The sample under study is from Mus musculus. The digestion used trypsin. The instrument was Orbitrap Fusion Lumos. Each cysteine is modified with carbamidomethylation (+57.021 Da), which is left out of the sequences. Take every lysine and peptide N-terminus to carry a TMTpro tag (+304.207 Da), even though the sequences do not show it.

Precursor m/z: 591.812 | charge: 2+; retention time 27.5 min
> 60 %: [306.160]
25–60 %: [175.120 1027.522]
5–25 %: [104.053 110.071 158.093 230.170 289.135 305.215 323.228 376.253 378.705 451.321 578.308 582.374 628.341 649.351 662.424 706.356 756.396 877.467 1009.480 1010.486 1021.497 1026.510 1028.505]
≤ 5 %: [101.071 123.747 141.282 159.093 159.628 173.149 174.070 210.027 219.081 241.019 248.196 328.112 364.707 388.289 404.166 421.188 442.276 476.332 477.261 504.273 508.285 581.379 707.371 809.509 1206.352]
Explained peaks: Imm-M at 104.053, y1-NH3+ at 158.093, y1+ at 175.120, y2-NH3+ at 289.135, tag ion at 305.215, y2+ at 306.160, y3-NH3+ at 404.166, y3+ at 421.188, b2+ at 477.261, b3+ at 578.308, b4+ at 649.351, y6+ at 706.356, b6+ at 877.467
Sequences that fit:
* GDTALDMR | almost certain, 98%
Formula: C42[13C]7H84N12[15N]2O17S; Monoisotopic mass: 1181.6035 Da; Explained intensity: 43%; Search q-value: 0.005; Taxon: Mus musculus